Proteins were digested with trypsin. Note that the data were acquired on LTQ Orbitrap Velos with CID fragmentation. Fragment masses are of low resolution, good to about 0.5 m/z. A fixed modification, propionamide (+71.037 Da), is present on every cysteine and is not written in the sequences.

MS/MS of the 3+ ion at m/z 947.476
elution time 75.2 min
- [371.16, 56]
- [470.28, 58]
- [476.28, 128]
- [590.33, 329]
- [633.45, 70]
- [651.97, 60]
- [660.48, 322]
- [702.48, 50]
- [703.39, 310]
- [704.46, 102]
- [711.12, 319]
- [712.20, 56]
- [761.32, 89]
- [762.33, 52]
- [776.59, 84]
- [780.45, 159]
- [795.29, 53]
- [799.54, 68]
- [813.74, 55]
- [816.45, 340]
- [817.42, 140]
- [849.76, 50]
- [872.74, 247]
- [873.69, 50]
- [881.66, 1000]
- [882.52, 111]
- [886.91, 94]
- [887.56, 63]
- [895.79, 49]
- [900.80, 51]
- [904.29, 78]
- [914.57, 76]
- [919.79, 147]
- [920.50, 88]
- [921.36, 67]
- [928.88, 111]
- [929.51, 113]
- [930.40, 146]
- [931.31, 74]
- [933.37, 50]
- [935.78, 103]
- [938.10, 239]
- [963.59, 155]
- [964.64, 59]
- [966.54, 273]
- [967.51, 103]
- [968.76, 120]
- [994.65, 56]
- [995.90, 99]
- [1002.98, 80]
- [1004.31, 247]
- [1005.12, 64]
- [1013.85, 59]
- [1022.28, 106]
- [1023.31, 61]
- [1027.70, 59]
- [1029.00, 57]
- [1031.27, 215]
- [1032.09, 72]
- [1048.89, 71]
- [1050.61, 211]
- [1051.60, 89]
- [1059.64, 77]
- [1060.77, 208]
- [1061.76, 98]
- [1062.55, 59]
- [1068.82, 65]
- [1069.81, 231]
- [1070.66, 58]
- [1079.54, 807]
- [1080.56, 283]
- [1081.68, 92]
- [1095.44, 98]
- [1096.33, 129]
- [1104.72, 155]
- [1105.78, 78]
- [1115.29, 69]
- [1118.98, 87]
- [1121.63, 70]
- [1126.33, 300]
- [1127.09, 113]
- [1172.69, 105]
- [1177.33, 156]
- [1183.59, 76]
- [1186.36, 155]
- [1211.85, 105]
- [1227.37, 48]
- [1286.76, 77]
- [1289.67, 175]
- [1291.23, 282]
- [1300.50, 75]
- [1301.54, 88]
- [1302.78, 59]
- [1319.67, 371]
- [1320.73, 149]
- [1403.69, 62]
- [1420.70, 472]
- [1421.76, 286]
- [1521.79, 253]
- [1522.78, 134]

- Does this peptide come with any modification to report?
  No, none.

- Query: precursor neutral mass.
  2839.406 Da [(m/z − 1.00728) × 3].

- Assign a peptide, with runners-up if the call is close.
  IQEVYFGELPLMTPTASFIINGDER, 0.99

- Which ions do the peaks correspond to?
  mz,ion
476.28,y4
590.33,y5
703.39,y6
816.45,y7
963.59,y8
1050.61,y9
1121.63,y10
1319.67,y12
660.48,y12 2+
776.59,y14 2+
881.66,y16 2+
938.10,y17 2+
1002.98,y18 2+
1031.27,y19 2+
1104.72,y20 2+
1186.36,y21 2+
371.16,b3
470.28,b4
633.45,b5
780.45,b6
966.54,b8
1079.54,b9
1289.67,b11
1521.79,b13
761.32,b13 2+
1069.81,b19 2+
1126.33,b20 2+
1211.85,b22 2+
1291.23,y23-H2O 2+
1060.77,b19-H2O 2+
711.12,y13 2+ or b12 2+
1420.70,y13 or b12
704.46,y6 M+1
817.42,y7 M+1
964.64,y8 M+1
967.51,b8 M+1
1080.56,b9 M+1
1320.73,y12 M+1
1522.78,b13 M+1

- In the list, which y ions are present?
  y4, y5, y6, y7, y8, y9, y10, y12, y14, y16, y17, y18, y19, y20 and y21.